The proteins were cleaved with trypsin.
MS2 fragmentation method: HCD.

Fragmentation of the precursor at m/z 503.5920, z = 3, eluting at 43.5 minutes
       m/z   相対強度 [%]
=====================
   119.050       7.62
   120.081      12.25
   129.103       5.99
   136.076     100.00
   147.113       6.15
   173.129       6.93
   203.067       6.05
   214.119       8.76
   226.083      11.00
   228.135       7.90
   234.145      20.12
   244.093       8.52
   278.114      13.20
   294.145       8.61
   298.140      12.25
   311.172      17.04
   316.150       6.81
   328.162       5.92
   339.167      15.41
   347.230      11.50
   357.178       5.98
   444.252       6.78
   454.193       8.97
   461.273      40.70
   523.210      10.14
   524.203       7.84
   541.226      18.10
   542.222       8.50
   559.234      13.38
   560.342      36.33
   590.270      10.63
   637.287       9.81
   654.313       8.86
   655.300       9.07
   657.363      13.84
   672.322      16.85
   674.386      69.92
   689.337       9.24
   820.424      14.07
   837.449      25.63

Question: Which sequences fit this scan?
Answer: ENIDSLYNVNLSK (99%)

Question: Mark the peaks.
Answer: {"129.10": "y1-H2O", "136.08": "imm(Y)", "147.11": "y1", "203.07": "int. DS", "214.12": "int. NV", "226.08": "b2-H2O", "228.14": "int. NI", "234.15": "y2", "244.09": "b2", "278.11": "int. YN", "298.14": "int. IDS-H2O", "316.15": "int. IDS", "328.16": "int. NVN", "339.17": "b3-H2O", "347.23": "y3", "357.18": "b3", "454.19": "b4-H2O", "461.27": "y4", "541.23": "b5-H2O", "559.23": "b5", "560.34": "y5", "654.31": "b6-H2O", "655.30": "b6-NH3", "657.36": "y6-NH3", "672.32": "b6", "674.39": "y6", "820.42": "y7-NH3", "837.45": "y7"}

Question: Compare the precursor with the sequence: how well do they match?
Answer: m/z calculated: 503.5912. Resulting error: +1.5 ppm.

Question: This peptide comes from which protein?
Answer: Epithelial sodium channel subunit delta (SCNN1D, P51172), residues 321 to 333.

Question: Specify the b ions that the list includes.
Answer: b2, b3, b5 and b6.